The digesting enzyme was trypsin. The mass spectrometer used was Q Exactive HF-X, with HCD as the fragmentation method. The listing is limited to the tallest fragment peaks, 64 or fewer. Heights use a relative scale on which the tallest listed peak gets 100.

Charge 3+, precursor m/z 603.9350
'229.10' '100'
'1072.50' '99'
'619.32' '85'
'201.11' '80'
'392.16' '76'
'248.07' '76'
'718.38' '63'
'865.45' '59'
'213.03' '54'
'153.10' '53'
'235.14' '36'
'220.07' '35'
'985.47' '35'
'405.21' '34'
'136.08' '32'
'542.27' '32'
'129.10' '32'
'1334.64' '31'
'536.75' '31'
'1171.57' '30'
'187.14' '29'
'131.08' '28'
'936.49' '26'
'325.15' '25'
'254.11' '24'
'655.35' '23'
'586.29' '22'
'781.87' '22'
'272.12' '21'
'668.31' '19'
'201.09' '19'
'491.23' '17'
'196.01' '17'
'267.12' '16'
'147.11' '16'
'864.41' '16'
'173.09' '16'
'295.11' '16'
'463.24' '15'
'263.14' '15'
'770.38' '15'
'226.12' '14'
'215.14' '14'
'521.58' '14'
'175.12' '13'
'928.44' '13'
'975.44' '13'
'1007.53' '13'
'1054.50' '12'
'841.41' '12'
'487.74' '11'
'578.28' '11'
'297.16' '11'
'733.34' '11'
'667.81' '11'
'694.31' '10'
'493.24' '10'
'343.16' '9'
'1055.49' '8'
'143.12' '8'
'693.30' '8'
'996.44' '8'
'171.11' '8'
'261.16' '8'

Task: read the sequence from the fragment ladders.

A neutral mass of 1808.783 Da follows from the precursor at m/z 603.9350 with charge 3+.

We read the y series from the C-terminus, starting from water plus a proton (19.018):
y1 147.11: +128.09 = K
y2 261.16: +114.05 = N
y4 405.21: +144.05 = a gap that may be G + S (this step gives no order)
y5 542.27: +137.06 = H
y6 655.35: +113.08 = L/I
y7 770.38: +115.03 = D
y8 841.41: +71.03 = A
y9 928.44: +87.03 = S
y10 985.47: +57.03 = G
y11 1072.50: +87.03 = S
y12 1171.57: +99.07 = V
y13 1334.64: +163.07 = Y
From the end of the y ladder to the whole peptide (MH+): 475.15 = an unassigned stretch

These steps get as far as [475.15 Da]YVSGSADLH[144.05 Da]NK, leaving the gaps open. I and L are not distinguished.

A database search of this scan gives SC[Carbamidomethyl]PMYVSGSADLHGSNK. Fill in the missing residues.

- SC[Carbamidomethyl]PM: calculated 475.156, observed 475.15
- GS: calculated 144.053, observed 144.05
The peptide's calculated mass is 1808.782 Da.

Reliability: 99%
Fragment assignments: 129.10 (y1-H2O); 131.08 (y2 2+); 136.08 (immonium Y); 147.11 (y1); 220.07 (a2); 248.07 (b2); 261.16 (y2); 392.16 (internal-PMY); 405.21 (y4); 491.23 (internal-PMYV); 493.24 (y10 2+); 521.58 (y15 3+); 536.75 (y11 2+); 542.27 (y5); 586.29 (y12 2+); 655.35 (y6); 667.81 (y13 2+); 733.34 (y14 2+); 770.38 (y7); 781.87 (y15 2+); 841.41 (y8); 928.44 (y9); 985.47 (y10); 1054.50 (y11-H2O); 1055.49 (y11-NH3); 1072.50 (y11); 1171.57 (y12); 1334.64 (y13)
Looks chimeric with: EAAAFVGNTATR/2 at m/z 604.31, with 175.12 (y1); 201.09 (b2); 272.12 (b3); 343.16 (b4); 619.32 (y6); 718.38 (y7); 865.45 (y8); 936.49 (y9); 1007.53 (y10)